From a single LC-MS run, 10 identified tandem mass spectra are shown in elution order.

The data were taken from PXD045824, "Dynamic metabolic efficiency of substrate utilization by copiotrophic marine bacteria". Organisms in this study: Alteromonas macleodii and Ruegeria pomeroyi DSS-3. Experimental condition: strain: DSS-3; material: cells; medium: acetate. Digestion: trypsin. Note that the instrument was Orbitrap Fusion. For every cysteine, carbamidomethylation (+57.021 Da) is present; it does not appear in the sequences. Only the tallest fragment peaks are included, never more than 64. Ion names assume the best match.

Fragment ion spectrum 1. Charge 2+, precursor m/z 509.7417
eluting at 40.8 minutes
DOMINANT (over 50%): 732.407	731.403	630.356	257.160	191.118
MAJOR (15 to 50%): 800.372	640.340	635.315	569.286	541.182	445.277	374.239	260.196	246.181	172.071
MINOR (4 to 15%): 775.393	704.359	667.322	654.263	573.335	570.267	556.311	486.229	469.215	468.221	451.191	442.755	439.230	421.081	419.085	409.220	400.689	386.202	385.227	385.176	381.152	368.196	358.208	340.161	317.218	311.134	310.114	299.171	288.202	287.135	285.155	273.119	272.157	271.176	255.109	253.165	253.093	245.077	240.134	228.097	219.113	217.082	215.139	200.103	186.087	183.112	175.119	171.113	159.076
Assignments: 260.20 y2 +LK, 285.16 y5 2+ +GHD, 640.34 y6 +A, 800.37 y7 +C, 400.69 y7 2+, 219.11 b2 +AF, 191.12 a2
Likeliest peptide: AFCAGHDLK (prob. 0.90)
Backbone bonds with an ion: 4 of 8
Source protein: Enoyl-CoA hydratase domain-containing protein 3, mitochondrial (SPO1687, Q5LSS9)
Precursor neutral mass: 1017.469 Da
Stretches of unproven order: A1-F2, G5-D7, L8-K9
Probable co-eluting peptide: GGGLTGQAGAVK, charge 2, m/z 508.28; its peaks: 172.07 b3, 246.18 y2, 317.22 y3, 374.24 y4, 386.20 b5, 445.28 y5, 573.34 y6, 630.36 y7, 731.40 y8

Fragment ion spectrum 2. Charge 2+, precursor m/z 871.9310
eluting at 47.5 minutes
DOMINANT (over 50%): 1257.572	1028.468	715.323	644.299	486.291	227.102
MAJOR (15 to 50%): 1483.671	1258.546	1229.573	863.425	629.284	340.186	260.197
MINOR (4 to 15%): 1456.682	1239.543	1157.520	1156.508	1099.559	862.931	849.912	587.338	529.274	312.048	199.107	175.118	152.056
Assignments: 260.20 y2 +IK, 486.29 y4 +PE, 587.34 y5 +T, 1099.56 y10, 529.27 b5, 644.30 b6 +D, 715.32 b7 +A, 1028.47 b10 +PTD, 1156.51 b11 +Q, 1257.57 b12 +T, 629.28 b12 2+, 1483.67 b14 +PE, 1239.54 b12-H2O, 1229.57 a12, 862.93 prec-H2O 2+, 863.43 prec-NH3 2+, 199.11 internal PT, 227.10 internal PE, 340.19 internal PEI, 1157.52 b11 M+1
Likeliest peptide: RAATEDAPTDQTPEIK (prob. 0.90)
Backbone bonds with an ion: 7 of 15
Source protein: Glycosyltransferase 61 catalytic domain-containing protein (SPO3864, Q5LLQ7)
Precursor neutral mass: 1741.847 Da
Stretches of unproven order: R1-E5, P8-D10, P13-E14, I15-K16

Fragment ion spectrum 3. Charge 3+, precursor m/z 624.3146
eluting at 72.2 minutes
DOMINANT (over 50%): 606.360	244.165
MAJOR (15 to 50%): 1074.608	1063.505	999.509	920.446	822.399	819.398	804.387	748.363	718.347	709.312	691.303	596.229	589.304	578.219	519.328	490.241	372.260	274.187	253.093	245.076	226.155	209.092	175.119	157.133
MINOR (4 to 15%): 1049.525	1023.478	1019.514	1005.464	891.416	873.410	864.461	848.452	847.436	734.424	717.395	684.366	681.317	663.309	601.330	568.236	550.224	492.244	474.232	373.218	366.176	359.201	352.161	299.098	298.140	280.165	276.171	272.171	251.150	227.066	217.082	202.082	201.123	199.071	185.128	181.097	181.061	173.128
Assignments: 244.17 y2 +PK, 372.26 y3 +K, 519.33 y4 +F, 606.36 y5 +S, 734.42 y6 +Q, 848.45 y7 +N, 1049.53 y9 +SN, 245.08 b2 +ED, 596.23 b5 +VDH, 709.31 b6 +L, 822.40 b7 +L, 1023.48 b9 +SN, 226.16 y2-H2O, 717.40 y6-NH3, 359.20 y6-NH3 2+, 227.07 b2-H2O, 578.22 b5-H2O, 691.30 b6-H2O, 804.39 b7-H2O, 891.42 b8-H2O, 1005.46 b9-H2O, 217.08 a2, 568.24 a5, 681.32 a6, 173.13 internal LS-CO, 201.12 internal LS, 202.08 internal SN, 251.15 internal HL, 253.09 internal DH, 276.17 internal FK, 352.16 internal VDH, 366.18 internal DHL
Likeliest peptide: EDVDHLLSNNQSFKPK (prob. 0.99)
Backbone bonds with an ion: 10 of 15
Source protein: BNR/Asp-box repeat domain protein (SPO2210, Q5LRB9)
Precursor neutral mass: 1869.922 Da
Stretches of unproven order: E1-D2, V3-H5, S8-N9, P15-K16

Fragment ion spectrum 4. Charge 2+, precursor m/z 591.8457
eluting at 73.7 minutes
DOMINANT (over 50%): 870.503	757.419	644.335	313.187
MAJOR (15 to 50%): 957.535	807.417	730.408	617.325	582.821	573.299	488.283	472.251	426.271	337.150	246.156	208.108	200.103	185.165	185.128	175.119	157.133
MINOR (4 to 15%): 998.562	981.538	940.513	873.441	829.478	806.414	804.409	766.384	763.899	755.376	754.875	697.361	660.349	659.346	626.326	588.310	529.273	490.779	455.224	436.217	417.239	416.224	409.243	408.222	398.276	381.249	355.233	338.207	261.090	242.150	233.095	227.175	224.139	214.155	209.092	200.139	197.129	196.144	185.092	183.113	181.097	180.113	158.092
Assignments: 175.12 y1 +R, 246.16 y2 +A, 472.25 y4 +PE, 573.30 y5 +T, 644.34 y6 +A, 757.42 y7 +L, 870.50 y8 +L, 998.56 y9 +Q, 185.13 b2 +LA, 313.19 b3 +Q, 426.27 b4 +L, 158.09 y1-NH3, 455.22 y4-NH3, 626.33 y6-H2O, 981.54 y9-NH3, 490.78 y9-H2O 2+, 409.24 b4-NH3, 157.13 a2, 398.28 a4, 200.10 internal AQ, 214.16 internal QL-CO, 227.18 internal LL, 242.15 internal QL, 355.23 internal QLL
Likeliest peptide: LAQLLATPEAR (prob. 0.99)
Backbone bonds with an ion: 8 of 10
Source protein: Universal stress family protein (SPO0463, Q5LW79)
Precursor neutral mass: 1181.677 Da
Stretches of unproven order: L1-A2, P8-E9
Probable co-eluting peptide: EMIFAATPSGR, charge 2, m/z 590.29; its peaks: 261.09 b2, 416.22 y4, 588.31 y6, 659.35 y7, 806.41 y8

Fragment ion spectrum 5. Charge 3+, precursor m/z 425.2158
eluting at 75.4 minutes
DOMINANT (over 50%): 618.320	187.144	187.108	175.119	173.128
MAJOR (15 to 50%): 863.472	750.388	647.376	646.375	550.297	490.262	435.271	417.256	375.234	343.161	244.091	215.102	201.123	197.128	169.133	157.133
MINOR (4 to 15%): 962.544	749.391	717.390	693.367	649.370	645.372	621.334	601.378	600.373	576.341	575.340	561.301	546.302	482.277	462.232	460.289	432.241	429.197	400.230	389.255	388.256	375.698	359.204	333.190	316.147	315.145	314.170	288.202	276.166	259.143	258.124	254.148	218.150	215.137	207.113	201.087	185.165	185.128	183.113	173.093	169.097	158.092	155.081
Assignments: 175.12 y1 +R, 276.17 y2 +T, 375.23 y3 +V, 490.26 y4 +D, 561.30 y5 +A, 618.32 y6 +G, 717.39 y7 +V, 215.10 b2 +DV, 314.17 b3 +V, 429.20 b4 +D, 158.09 y1-NH3, 259.14 y2-NH3, 187.11 a2, 244.09 internal GAD, 316.15 internal DVT, 343.16 internal VDQ
Likeliest peptide: DVVDQVGADVTR (prob. 0.99)
Backbone bonds with an ion: 10 of 11
Source protein: Arginine--tRNA ligase (argS, Q5LQI6)
Precursor neutral mass: 1272.626 Da
Stretches of unproven order: D1-V2
Probable co-eluting peptide: TIPVIGFEGGKR, charge 3, m/z 425.25; its peaks: 215.14 b2, 417.26 y4, 546.30 y5, 693.37 y6, 750.39 y7, 863.47 y8, 962.54 y9

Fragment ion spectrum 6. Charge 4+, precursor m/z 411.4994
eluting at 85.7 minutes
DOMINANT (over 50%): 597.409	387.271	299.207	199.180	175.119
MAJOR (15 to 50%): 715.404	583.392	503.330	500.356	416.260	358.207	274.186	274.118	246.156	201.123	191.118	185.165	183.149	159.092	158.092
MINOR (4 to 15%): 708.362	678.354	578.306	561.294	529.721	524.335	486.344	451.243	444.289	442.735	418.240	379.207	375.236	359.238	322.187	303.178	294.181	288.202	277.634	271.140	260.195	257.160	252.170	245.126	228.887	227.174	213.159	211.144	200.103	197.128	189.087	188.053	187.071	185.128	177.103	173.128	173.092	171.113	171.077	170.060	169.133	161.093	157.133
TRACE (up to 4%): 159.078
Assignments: 175.12 y1 +R, 274.19 y2 +V, 387.27 y3 +L, 486.34 y4 +V, 583.39 y5 +P, 271.14 b3 +AAQ, 158.09 y1-NH3, 257.16 y2-NH3, 379.21 internal QLH
Likeliest peptide: AAQLAQLHQVPVLVR (prob. 0.90)
Backbone bonds with an ion: 6 of 14
Source protein: Chromosome partitioning protein parB (parB, Q5LWG0)
Precursor neutral mass: 1641.968 Da
Stretches of unproven order: A1-Q3, L4-V10

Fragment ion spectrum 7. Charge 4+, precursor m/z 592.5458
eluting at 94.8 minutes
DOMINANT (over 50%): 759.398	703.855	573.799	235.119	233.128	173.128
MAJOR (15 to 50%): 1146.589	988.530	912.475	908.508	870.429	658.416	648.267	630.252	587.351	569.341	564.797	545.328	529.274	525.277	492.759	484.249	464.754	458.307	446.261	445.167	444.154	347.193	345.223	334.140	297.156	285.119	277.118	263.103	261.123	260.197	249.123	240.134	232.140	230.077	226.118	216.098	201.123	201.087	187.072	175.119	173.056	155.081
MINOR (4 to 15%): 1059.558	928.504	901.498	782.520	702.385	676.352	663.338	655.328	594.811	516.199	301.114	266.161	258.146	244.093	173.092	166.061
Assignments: 347.19 y3 +KEA, 484.25 y4 +H, 912.48 y8, 525.28 y9 2+ +H, 1146.59 y10 +P, 573.80 y10 2+, 655.33 y11 2+ +Y, 703.86 y12 2+ +P, 201.09 b2 +EA, 648.27 b7, 564.80 y10-H2O 2+, 445.17 b4-H2O, 630.25 b7-H2O, 173.09 a2, 240.13 internal GIS-H2O, 244.09 internal DAG, 258.15 internal GIS, 301.11 internal DAGG, 334.14 internal AFD
Likeliest peptide: EAFDAGGISIPYPHSVEIHKEA (prob. 0.90)
Backbone bonds with an ion: 9 of 21
Source protein: Small-conductance mechanosensitive channel (SPO3496, Q5LMR6)
Precursor neutral mass: 2366.154 Da
Stretches of unproven order: E1-A2, F3-G7, I8-I10, S15-I18, K20-A22

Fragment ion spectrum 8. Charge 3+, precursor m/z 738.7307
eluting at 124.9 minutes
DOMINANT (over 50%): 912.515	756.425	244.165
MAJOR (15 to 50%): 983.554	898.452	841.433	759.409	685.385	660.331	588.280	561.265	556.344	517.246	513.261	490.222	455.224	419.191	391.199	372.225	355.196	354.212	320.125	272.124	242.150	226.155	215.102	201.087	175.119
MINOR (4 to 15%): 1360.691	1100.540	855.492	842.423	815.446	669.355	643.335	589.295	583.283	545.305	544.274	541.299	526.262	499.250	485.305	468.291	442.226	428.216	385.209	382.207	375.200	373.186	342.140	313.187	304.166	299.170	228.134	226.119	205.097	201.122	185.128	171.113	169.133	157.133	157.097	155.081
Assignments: 244.17 y2 +PK, 372.23 y3 +Q, 485.31 y4 +L, 556.34 y5 +A, 685.39 y6 +E, 756.43 y7 +A, 855.49 y8 +V, 912.52 y9 +G, 983.55 y10 +A, 215.10 b2 +VD, 272.12 b3 +G, 419.19 b4 +F, 589.30 b6 +VA, 660.33 b7 +A, 759.41 b8 +V, 226.16 y2-H2O, 354.21 y3-H2O, 355.20 y3-NH3, 1100.54 b13-H2O, 391.20 a4, 157.10 internal VG, 157.13 internal LA-CO, 171.11 internal VA, 185.13 internal LA, 201.09 internal AE, 205.10 internal GF, 226.12 internal QP, 228.13 internal AVG, 242.15 internal LQ, 299.17 internal AAVG, 304.17 internal GFV, 313.19 internal ALQ, 320.13 internal DGF, 375.20 internal GFVA, 385.21 internal AEAL, 442.23 internal EALQ
Likeliest peptide: VDGFVAAVGSGGTLAGVAEALQPK (prob. 0.99)
Backbone bonds with an ion: 15 of 23
Source protein: Pyridoxal-phosphate dependent enzyme (SPO1921, Q5LS49)
Precursor neutral mass: 2213.170 Da
Stretches of unproven order: V1-D2, V5-A6, G9-L14, P23-K24

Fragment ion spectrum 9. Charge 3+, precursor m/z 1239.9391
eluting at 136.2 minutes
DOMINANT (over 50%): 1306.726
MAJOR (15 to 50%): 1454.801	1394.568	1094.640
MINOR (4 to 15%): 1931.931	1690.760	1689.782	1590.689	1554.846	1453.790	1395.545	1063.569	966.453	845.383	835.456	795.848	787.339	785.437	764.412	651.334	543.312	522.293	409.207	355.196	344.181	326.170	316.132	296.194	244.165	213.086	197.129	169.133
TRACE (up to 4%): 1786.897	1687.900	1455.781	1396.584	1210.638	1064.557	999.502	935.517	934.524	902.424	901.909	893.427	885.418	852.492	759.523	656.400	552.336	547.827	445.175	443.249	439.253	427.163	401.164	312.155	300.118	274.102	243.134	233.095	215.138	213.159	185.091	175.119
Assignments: 244.17 y2 +PK, 543.31 y5 +AVE, 656.40 y6 +I, 785.44 y7 +E, 1094.64 y10 +PVI, 547.83 y10 2+, 1306.73 y12 +PD, 1453.79 y13 +F, 1554.85 y14 +T, 1786.90 y16 +TM, 1064.56 y19 2+ +VLE, 1394.57 b13, 1590.69 b15 +PV, 795.85 b15 2+, 1689.78 b16 +V, 845.38 b16 2+, 966.45 b18 2+ +LE, 355.20 y3-H2O, 300.12 b3-H2O, 401.16 b4-H2O, 787.34 b8-H2O, 893.43 b17-NH3 2+, 169.13 internal PV-CO, 185.09 internal DP-CO, 197.13 internal PV, 213.09 internal DP, 213.16 internal VL, 215.14 internal TL, 233.10 internal TM, 243.13 internal LE, 274.10 internal TGD, 296.19 internal PVV, 312.16 internal DPV, 326.17 internal VEP, 344.18 internal LET, 409.21 internal PDPV, 439.25 internal PVIE, 443.25 internal VLET, 522.29 internal PDPVI, 552.34 internal PVIEI, 651.33 internal PDPVIE, 1454.80 y13 M+1
Likeliest peptide: DTTTGDTLCDAKDPVVLETMTFPDPVIEIAVEPK (prob. 0.90)
Backbone bonds with an ion: 12 of 33
Source protein: Elongation factor G (fusA, Q5LMR4)
Precursor neutral mass: 3716.795 Da
Stretches of unproven order: D1-D13, P14-V15, L17-E18, T19-M20, P23-D24, P25-I27, A30-E32, P33-K34

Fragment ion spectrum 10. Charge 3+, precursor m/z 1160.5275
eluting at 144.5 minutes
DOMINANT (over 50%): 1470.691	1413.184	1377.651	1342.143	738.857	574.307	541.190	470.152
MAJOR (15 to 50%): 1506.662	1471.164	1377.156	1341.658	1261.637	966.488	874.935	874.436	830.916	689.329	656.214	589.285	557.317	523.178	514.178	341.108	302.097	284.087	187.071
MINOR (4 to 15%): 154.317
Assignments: 574.31 y4, 689.33 y5 +D, 589.29 y9 2+, 738.86 y12 2+ +GLE, 830.92 y14 2+ +AI, 874.44 y15 2+ +S, 966.49 y17 2+ +AL, 1261.64 y22 2+, 1341.66 y23 2+ +C, 1377.16 y24 2+ +A, 284.09 b3 +(pyro)-QGD, 341.11 b4 +G, 470.15 b5 +E, 541.19 b6 +A, 656.21 b7 +D, 523.18 b6-H2O, 187.07 internal GE, 302.10 internal DGE, 874.94 y15 2+ M+1
Likeliest peptide: (pyro)-QGDGEADAACDQLYAALSAIGLEPLYDDRNER (prob. 0.90)
Backbone bonds with an ion: 15 of 31
Source protein: Proline--tRNA ligase (proS, Q5LUD3)
Precursor neutral mass: 3478.561 Da
Stretches of unproven order: Q1-D3, D11-A15, A16-L17, A19-I20, G21-E23, P24-D27, R29-R32